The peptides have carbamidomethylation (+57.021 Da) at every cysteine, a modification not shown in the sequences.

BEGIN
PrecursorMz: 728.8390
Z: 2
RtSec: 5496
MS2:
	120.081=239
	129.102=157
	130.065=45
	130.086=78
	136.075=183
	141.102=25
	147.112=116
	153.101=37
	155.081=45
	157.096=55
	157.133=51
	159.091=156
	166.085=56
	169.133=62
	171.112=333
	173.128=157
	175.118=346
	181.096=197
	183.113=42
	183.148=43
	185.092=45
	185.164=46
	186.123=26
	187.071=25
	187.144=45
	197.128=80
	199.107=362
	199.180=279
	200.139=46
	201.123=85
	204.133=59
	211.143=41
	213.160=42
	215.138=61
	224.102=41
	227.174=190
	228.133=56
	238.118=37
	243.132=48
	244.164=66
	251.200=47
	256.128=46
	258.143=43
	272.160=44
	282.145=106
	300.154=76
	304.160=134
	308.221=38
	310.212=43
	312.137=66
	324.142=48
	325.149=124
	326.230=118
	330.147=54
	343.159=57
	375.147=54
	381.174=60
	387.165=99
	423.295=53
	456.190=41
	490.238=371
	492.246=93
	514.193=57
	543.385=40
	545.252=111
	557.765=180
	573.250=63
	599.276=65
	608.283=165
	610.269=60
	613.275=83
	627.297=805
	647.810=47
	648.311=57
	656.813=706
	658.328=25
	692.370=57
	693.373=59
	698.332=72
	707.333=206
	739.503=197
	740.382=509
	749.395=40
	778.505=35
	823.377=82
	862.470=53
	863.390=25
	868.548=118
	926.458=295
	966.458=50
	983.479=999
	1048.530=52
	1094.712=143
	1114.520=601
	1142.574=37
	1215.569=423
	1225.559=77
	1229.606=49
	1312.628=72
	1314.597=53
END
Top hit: [+43.0058]-TPTMGWLHWER
Conf.: secure, 99%
Formula: C66H93N19O17S; Calculated mass: 1455.6718 Da; Intensity explained: 60%; Bonds covered: 10 of 10; Protein: Alpha-galactosidase A (GLA, P06280); Residues: 39-49; Observed mass: 1455.663 Da
Peak annotations: 175.12 y1, 304.16 y2, 490.24 y3, 627.30 y4, 740.38 y5, 926.46 y6, 983.48 y7, 492.25 y7++, 1114.52 y8, 557.77 y8++, 1215.57 y9, 608.28 y9++, 1312.63 y10, 656.81 y10++, 343.16 b3, 610.27 y4-NH3, 966.46 y7-NH3, 599.28 y9-H2O++, 647.81 y10-H2O++, 224.10 b2-H2O, 325.15 b3-H2O, 456.19 b4-H2O, 171.11 internal-PT-CO, 181.10 internal-PT-H2O, 199.11 internal-PT, 312.14 internal-PTM-H2O, 324.14 internal-HW, 330.15 internal-PTM, 375.15 internal-MGW, 387.17 internal-PTMG, 573.25 internal-PTMGW, 159.09 immonium W, 648.31 y10-H2O++ iso1

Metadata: Taxon: Homo sapiens. Recorded for this sample: run type: fraction series; strain: HEK293; material: cells; dose: 1 mg peptide; fraction: 03. The protease here was trypsin. Ions fragmented via HCD.